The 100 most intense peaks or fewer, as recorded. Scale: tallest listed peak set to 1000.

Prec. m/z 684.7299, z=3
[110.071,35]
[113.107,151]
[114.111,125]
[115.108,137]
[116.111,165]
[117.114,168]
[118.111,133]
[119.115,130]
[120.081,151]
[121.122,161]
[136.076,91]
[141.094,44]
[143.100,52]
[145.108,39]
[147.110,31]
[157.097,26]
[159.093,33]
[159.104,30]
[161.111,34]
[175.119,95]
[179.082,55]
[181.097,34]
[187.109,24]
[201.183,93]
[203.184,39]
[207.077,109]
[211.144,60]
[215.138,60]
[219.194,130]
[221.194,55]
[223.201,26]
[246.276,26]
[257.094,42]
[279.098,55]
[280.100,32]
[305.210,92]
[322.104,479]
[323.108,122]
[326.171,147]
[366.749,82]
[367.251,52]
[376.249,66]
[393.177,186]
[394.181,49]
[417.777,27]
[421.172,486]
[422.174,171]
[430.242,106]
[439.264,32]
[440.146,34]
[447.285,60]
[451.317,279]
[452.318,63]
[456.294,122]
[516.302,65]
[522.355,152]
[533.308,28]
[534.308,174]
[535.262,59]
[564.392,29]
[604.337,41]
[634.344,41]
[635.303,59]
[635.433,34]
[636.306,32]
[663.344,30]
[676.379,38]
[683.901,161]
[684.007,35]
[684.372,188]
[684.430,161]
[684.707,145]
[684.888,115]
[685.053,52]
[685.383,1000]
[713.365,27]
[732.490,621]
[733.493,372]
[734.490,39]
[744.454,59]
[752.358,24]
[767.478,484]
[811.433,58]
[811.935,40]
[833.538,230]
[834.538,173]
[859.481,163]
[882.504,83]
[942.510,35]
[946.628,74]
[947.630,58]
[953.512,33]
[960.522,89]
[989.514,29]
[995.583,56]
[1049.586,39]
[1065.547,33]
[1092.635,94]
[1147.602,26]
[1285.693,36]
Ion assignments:
mz,ion
767.478,y(7)
117.114,reporter
116.111,reporter
859.481,b(6)
121.122,reporter
113.107,reporter
326.171,internal-PID
115.108,reporter
118.111,reporter
119.115,reporter
114.111,reporter
456.294,y(4)
175.119,y(1)
1092.635,y(10)
305.210,intact tag
960.522,b(7)
882.504,y(8)
376.249,b(1)
516.302,b(3)-H2O
447.285,b(2)
744.454,b(5)
995.583,y(9)
1285.693,b(10)
942.510,b(7)-H2O
439.264,y(4)-NH3
Candidates:
* [iTRAQ8plex]-AASPIDTPLDPTIPLAR (secure, 99%)
Modifications: an iTRAQ 8-plex tag on the N-terminus
Calculated mass: 2051.1570 Da
Mass error: +5.3 ppm
Share of listed intensity explained: 27%
Cleavages seen: 10 of 16
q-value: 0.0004
From protein: Uncharacterized protein (PHATRDRAFT_47032, B7G280)

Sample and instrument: The sample is from Phaeodactylum tricornutum. Sample details: material: cells. The proteins underwent trypsin digestion. Analysis was carried out on LTQ Orbitrap Velos.